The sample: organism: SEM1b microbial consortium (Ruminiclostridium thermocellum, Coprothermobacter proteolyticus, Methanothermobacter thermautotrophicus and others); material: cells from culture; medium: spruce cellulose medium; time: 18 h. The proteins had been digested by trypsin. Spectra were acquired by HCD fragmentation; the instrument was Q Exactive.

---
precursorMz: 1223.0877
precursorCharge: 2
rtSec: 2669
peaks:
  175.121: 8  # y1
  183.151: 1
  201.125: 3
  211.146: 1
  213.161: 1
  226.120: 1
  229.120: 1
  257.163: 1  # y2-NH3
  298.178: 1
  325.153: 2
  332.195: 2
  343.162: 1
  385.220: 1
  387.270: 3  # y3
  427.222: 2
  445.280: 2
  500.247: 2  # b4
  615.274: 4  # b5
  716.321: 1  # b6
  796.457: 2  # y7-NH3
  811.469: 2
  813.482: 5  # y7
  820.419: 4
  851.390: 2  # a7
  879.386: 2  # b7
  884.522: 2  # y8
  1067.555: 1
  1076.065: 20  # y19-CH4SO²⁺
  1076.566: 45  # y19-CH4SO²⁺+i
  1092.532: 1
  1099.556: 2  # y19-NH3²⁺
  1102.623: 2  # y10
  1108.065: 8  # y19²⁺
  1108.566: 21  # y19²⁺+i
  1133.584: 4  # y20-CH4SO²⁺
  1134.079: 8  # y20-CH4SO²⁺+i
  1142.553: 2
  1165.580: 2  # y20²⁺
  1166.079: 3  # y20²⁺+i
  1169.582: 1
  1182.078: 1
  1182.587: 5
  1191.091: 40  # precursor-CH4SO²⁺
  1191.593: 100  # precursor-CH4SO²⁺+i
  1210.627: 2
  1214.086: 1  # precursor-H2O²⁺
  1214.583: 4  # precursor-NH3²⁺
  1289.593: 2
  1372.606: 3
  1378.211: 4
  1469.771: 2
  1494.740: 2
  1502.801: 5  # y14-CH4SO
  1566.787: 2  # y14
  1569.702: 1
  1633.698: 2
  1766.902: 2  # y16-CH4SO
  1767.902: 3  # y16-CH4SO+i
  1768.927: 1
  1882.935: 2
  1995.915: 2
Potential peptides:
1. DDLRDTYPYGM[Oxidation]FAAPLSEIVR 90%
Modified residues: oxidation on M11 | Elemental formula: C109H165N27O35S | Monoisotopic mass: 2444.1682 Da | Share of listed intensity explained: 84% | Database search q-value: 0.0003 | Source protein: Phenylacetate-coenzyme A ligase (Cthe_0615, A3DD21) | Precursor neutral mass: 2444.161 Da | Order not fixed by the main ion series: L3-R4, P8-M11, F12-A13, P15-E18, I19-V20